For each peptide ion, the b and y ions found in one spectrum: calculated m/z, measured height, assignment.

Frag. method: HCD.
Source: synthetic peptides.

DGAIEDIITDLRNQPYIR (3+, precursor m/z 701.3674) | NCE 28
(173.056 16) [b2] (175.119 1) [y1]
(244.093 44) [b3] (357.177 9) [b4]
(473.764 1) [y7²⁺] (486.219 3) [b5]
(530.307 13) [y8²⁺] (548.319 2) [y4]
(587.820 3) [y9²⁺] (601.246 3) [b6]
(638.344 12) [y10²⁺] (676.378 1) [y5]
(694.886 23) [y11²⁺] (714.330 2) [b7]
(751.428 15) [y12²⁺] (790.421 1) [y6]
(808.941 44) [y13²⁺] (827.415 1) [b8]
(873.463 100) [y14²⁺] (928.462 1) [b9]
(930.005 34) [y15²⁺] (965.523 3) [y16²⁺]

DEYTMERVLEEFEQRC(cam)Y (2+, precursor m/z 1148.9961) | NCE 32
(245.077 9) [b2] (342.112 12) [y2]
(408.140 6) [b3] (509.188 11) [b4]
(626.271 46) [y4] (764.864 24) [y11²⁺]
(902.383 15) [y6] (925.372 8) [b7]
(945.430 9) [y14²⁺] (978.444 22) [b15²⁺]
(1026.961 44) [y15²⁺] (1031.425 15) [y7]
(1091.483 100) [y16²⁺] (1137.525 8) [b9]
(1160.468 7) [y8] (1266.567 12) [b10]
(1395.610 11) [b11]

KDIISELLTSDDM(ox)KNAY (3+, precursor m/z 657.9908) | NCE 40
(182.081 100) [y1] (244.129 18) [b2]
(253.118 6) [y2] (357.213 18) [b3]
(470.297 15) [b4] (495.256 5) [y4]
(557.329 5) [b5] (686.372 33) [b6]
(799.456 32) [b7] (912.540 5) [b8]

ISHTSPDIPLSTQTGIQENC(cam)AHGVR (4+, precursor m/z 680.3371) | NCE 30
(175.119 12) [y1] (201.123 3) [b2]
(274.187 2) [y2] (331.209 23) [y3]
(338.182 8) [b3] (369.674 8) [b7²⁺]
(407.193 3) [y7²⁺] (426.217 7) [b8²⁺]
(439.230 8) [b4] (468.268 17) [y4]
(471.714 2) [y8²⁺] (474.743 24) [b9²⁺]
(526.262 19) [b5] (535.743 11) [y9²⁺]
(539.305 11) [y5] (574.801 2) [b11²⁺]
(592.285 7) [y10²⁺] (620.796 29) [y11²⁺]
(623.307 54) [y17³⁺] (623.315 54) [b6]
(671.320 52) [y12²⁺] (699.336 9) [y6]
(699.344 9) [y19³⁺] (735.349 12) [y13²⁺]
(738.342 77) [b7] (785.873 20) [y14²⁺]
(813.378 21) [y7] (829.389 70) [y15²⁺]
(851.426 100) [b8] (885.931 23) [y16²⁺]
(934.458 51) [y17²⁺] (942.421 28) [y8]
(1061.563 7) [b10] (1070.480 37) [y9]
(1183.564 5) [y10] (1240.585 16) [y11]
(1341.633 11) [y12]

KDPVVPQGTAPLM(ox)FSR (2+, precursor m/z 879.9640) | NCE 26
(244.129 8) [b2] (411.229 7) [b8²⁺]
(440.250 9) [b4] (539.319 62) [b5]
(610.808 12) [y11²⁺] (660.342 4) [y12²⁺]
(758.403 20) [y14²⁺] (766.392 4) [y6]
(815.917 3) [y15²⁺] (993.536 3) [b10]
(995.498 4) [y9] (1220.609 100) [y11]
(1319.678 8) [y12] (1515.799 3) [y14]

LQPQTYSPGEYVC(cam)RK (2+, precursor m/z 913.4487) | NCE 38
(242.150 25) [b2] (463.245 8) [y3]
(504.750 12) [y8²⁺] (562.313 7) [y4]
(725.376 21) [y5] (792.877 7) [y13²⁺]
(911.440 10) [y7] (1008.493 100) [y8]
(1095.525 48) [y9] (1258.589 38) [y10]
(1359.636 52) [y11] (1487.695 10) [y12]
(1584.748 41) [y13]